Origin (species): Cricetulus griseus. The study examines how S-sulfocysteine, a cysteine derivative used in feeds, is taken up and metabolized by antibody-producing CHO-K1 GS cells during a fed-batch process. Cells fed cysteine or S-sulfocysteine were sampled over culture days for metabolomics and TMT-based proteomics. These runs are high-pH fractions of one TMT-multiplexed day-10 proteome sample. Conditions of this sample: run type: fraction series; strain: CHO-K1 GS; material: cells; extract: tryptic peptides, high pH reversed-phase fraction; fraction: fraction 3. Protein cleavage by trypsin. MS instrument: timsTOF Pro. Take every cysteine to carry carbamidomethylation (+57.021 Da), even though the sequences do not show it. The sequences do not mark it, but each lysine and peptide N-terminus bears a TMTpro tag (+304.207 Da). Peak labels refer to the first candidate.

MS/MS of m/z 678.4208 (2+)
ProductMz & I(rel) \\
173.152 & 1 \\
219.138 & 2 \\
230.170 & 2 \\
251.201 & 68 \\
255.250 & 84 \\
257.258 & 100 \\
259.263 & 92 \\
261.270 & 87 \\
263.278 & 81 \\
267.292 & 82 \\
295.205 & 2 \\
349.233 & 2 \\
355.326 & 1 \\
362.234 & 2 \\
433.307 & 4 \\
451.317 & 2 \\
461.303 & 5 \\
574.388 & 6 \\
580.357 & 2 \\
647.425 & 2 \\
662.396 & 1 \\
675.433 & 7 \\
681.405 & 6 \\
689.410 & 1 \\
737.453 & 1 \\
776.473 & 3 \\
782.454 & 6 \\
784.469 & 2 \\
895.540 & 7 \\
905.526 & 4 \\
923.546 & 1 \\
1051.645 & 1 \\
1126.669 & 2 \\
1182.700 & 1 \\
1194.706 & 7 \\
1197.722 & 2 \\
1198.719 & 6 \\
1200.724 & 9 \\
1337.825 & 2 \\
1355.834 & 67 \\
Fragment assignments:
| m/z | ion |
|---|---|
| 451.317 | y1 +K |
| 580.357 | y2 +E |
| 681.405 | y3 +T |
| 782.454 | y4 +T |
| 895.540 | y5 +L |
| 362.234 | b1 +G |
| 461.303 | b2 +V |
| 574.388 | b3 +L |
| 675.433 | b4 +T |
| 776.473 | b5 +T |
| 905.526 | b6 +E |
| 433.307 | a2 |
| 1355.834 | parent |
Proposed sequence: GVLTTEK
Probability correct: 90%
Elemental formula: C48[13C]14H108N10[15N]4O18
Error: -3.4 ppm
Explained intensity: 16%
Bonds covered: 6 of 6
Measured neutral mass: 1354.827 Da
Order not shown by the fragments: none